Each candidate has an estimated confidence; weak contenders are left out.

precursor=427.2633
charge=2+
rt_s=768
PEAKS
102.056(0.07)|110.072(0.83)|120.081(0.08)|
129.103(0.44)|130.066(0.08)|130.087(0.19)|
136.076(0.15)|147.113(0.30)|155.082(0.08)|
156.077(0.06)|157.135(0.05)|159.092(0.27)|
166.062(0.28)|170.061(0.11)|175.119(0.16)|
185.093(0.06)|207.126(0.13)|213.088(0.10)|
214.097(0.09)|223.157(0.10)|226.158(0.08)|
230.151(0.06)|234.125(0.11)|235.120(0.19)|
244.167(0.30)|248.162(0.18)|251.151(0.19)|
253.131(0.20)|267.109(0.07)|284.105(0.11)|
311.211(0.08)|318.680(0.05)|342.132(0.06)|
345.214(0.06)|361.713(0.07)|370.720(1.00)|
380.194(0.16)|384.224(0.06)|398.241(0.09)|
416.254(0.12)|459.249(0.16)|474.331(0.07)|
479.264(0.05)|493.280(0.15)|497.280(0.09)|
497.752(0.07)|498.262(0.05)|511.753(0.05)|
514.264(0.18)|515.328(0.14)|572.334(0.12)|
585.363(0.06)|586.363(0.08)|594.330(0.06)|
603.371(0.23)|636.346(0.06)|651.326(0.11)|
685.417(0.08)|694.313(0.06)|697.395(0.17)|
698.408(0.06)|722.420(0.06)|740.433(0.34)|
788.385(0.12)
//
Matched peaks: y1 +K = 147.113, y2 +T = 248.162, y4 +LL = 474.331, y5 +E = 603.371, y6 +H = 740.433, y6^2+ = 370.720, b2 +IH = 251.151, b3 +E = 380.194, b4 +L = 493.280, y1-H2O = 129.103, y1-NH3 = 130.087, y2-H2O = 230.151, y5-H2O = 585.363, y6-H2O = 722.420, y6-H2O^2+ = 361.713, a2 = 223.157, HE internal = 267.109, imm. E = 102.056, imm. H = 110.072
Top candidate: IHELLTK (99%)
Modified residues: none | Chemical formula: C39H68N10O11 | Error: +6.0 ppm | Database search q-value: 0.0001 | Protein: Fumarate hydratase, mitochondrial (FUM1, P08417) | Residues whose order the peaks leave open: none
Probably co-isolated: LREDHHPHLIFHR [z=4] - y1 = 175.119, y3 = 459.249, b4 = 514.264, y4 = 572.334, b5 = 651.326, y5 = 685.417, b6 = 788.385

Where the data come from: Sample origin: Saccharomyces cerevisiae. Proteins were digested with trypsin. Frag. method: HCD.